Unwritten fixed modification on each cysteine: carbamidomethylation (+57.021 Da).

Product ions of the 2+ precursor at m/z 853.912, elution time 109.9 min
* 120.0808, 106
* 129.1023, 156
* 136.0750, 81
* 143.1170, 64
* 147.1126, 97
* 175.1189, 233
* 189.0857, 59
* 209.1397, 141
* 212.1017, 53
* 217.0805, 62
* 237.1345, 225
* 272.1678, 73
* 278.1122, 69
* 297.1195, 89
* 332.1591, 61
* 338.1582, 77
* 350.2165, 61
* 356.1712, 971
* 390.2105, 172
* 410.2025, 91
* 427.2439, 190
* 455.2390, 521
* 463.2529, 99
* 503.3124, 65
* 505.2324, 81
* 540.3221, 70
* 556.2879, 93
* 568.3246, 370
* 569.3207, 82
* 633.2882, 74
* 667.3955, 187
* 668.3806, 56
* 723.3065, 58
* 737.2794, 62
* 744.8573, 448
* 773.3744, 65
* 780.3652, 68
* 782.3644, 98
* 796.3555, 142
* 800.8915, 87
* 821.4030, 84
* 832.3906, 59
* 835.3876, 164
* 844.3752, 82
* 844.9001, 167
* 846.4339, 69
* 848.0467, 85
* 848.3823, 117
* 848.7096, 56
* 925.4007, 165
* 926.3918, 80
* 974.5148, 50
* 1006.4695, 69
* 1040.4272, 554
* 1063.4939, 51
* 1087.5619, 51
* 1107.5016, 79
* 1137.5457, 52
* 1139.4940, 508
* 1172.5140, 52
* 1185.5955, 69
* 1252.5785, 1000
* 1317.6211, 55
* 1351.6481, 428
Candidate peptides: {"FAHVLVDEYQDTNR": 0.99}
Molecular formula: C75H111N21O25; Monoisotopic mass: 1705.8060 Da; Explained intensity: 71%; Measured neutral mass: 1705.809 Da; Order not fixed by the main ion series: F1-A2, T12-N13
Marked peaks: y10 1252.5785; b3 356.1712; y8 1040.4272; b4 455.2390; y9 1139.4940; y12^2+ 744.8573; y11 1351.6481; b5 568.3246; y1 175.1189; internal HV 237.1345; a4 427.2439; b6 667.3955; y3 390.2105; parent-H2O^2+ 844.9001; y7 925.4007; y6 796.3555; internal HV-CO 209.1397; immonium F 120.0808; immonium Y 136.0750; y4 505.2324; b3-H2O 338.1582; y5 633.2882; internal DT 217.0805; internal HVL 350.2165; internal DT-CO 189.0857; b11 1317.6211

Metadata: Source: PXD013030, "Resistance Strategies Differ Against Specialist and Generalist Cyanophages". Recorded for this sample: organism: Synechococcus; treatment: cyanophage infection. The protease here was trypsin. Spectra were recorded on Q Exactive using HCD fragmentation.